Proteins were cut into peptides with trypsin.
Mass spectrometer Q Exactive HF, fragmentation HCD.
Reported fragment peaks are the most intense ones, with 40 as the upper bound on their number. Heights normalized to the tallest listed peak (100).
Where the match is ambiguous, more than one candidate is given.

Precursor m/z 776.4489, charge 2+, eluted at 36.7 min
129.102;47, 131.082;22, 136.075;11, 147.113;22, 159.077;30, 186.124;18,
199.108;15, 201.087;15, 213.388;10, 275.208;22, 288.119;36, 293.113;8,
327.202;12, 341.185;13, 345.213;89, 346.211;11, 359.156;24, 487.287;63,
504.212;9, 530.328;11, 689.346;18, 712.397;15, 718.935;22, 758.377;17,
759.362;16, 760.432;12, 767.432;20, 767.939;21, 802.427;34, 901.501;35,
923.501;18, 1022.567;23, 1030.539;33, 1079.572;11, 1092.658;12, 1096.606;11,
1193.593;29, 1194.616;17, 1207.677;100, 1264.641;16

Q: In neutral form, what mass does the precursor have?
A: 1550.883 Da, found by subtracting 1.00728 from the m/z and multiplying the difference by 2.

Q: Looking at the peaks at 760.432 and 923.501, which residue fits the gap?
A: The observed gap, 163.069, agrees with the residue mass of tyrosine (Y), 163.063.

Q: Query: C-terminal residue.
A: K (lysine).

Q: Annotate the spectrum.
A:
147.113: y1
345.213: y3
530.328: y5
718.935: y12^2
760.432: b6
923.501: b7
1022.567: b8
1207.677: b10
129.102: y1-H2O
327.202: y3-H2O
767.432: prec-H2O^2
767.939: prec-NH3^2
136.075: imm Y

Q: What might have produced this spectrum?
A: DRVIYIYVGKPTK (prob. 98%)
Looks chimeric with: SAEAYEVLSDPDKK (2+, m/z 776.38): b2 159.077, y2 275.208, b3 288.119, b4 359.156, y4 487.287, y6 689.346, y7 802.427, y8 901.501, y9 1030.539, y11 1264.641